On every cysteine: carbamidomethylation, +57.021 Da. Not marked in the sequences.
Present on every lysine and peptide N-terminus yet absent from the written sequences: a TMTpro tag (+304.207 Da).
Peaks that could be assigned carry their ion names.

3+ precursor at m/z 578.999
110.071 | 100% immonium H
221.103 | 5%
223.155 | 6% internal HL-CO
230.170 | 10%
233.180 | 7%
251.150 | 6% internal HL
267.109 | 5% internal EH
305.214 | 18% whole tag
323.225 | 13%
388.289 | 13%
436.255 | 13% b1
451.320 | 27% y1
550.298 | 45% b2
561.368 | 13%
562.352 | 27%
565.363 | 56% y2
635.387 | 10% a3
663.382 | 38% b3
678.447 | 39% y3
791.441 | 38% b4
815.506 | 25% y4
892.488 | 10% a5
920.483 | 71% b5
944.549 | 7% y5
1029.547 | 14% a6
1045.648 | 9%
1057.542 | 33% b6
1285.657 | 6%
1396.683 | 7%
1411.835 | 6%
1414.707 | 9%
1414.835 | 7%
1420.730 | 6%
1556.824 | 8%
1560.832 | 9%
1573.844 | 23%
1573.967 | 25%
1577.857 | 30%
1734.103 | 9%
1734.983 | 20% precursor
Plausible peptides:
- MNLQEHLNK - 0.99
Theoretical neutral mass: 1733.9744 Da | Backbone bonds with an ion: 8 of 8 | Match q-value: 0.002 | Protein: Fructose-2,6-bisphosphatase TIGAR (Tigar, A0A0G2K8S8) | Observed mass: 1733.975 Da | Peptide ends: one end was not made by the enzyme

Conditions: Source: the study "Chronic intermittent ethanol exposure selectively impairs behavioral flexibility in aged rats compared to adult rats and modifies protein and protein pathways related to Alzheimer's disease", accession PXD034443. Origin (species): Rattus norvegicus. Digest: trypsin. Data were collected on Q Exactive HF.